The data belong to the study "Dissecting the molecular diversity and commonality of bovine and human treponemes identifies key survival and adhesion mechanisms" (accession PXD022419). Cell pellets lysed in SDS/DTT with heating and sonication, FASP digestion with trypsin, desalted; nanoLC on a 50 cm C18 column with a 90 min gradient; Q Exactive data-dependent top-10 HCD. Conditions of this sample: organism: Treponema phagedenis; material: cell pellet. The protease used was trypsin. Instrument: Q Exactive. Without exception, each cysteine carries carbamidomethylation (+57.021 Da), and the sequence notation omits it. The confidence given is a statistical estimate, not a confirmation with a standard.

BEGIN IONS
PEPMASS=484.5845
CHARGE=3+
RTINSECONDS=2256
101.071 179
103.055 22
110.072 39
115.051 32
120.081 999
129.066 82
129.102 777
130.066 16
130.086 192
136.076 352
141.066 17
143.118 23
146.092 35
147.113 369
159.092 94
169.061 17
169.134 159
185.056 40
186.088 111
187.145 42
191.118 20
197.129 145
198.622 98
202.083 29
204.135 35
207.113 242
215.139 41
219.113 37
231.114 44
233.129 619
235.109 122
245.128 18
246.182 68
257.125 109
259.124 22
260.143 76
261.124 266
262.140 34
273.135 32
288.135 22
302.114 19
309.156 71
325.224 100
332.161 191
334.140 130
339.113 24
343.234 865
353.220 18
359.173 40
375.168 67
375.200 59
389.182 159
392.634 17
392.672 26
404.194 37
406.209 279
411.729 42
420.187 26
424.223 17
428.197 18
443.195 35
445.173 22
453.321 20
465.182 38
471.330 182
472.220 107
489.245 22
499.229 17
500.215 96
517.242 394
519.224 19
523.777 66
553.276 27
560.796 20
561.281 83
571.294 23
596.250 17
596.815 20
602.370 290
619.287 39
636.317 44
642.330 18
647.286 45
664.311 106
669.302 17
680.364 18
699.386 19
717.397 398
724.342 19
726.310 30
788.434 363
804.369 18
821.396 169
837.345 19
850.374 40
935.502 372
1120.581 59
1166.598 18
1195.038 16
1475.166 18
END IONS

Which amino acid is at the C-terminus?
Lysine (K)

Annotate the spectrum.
147.113 [y1 +K], 246.182 [y2 +V], 343.234 [y3 +P], 471.330 [y4 +K], 602.370 [y5 +M], 717.397 [y6 +D], 788.434 [y7 +A], 935.502 [y8 +F], 1120.581 [y10 +GQ], 560.796 [y10(2+)], 261.124 [b2 +PY], 332.161 [b3 +A], 389.182 [b4 +G], 517.242 [b5 +Q], 664.311 [b6 +F], 850.374 [b8 +AD], 129.102 [y1-H2O], 130.086 [y1-NH3], 325.224 [y3-H2O], 453.321 [y4-H2O], 699.386 [y6-H2O], 523.777 [y9-NH3(2+)], 499.229 [b5-H2O], 500.215 [b5-NH3], 647.286 [b6-NH3], 233.129 [a2], 489.245 [a5], 636.317 [a6], 129.066 [int AG], 169.134 [int PV-CO], 186.088 [int GQ], 191.118 [int FA-CO], 197.129 [int PV], 207.113 [int YA-CO], 219.113 [int FA], 235.109 [int YA], 257.125 [int AGQ], 260.143 [int MK], 334.140 [int FAD], 375.168 [int DMK], 404.194 [int AGQF], 420.187 [int YAGQ], 465.182 [int FADM], 472.220 [int DMKP], 101.071 [immonium Q], 120.081 [immonium F], 136.076 [immonium Y]

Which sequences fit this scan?
PYAGQFADMKPVK (prob. 0.99)

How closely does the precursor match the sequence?
Since the calculated m/z is 484.5832, the error works out to +2.6 ppm.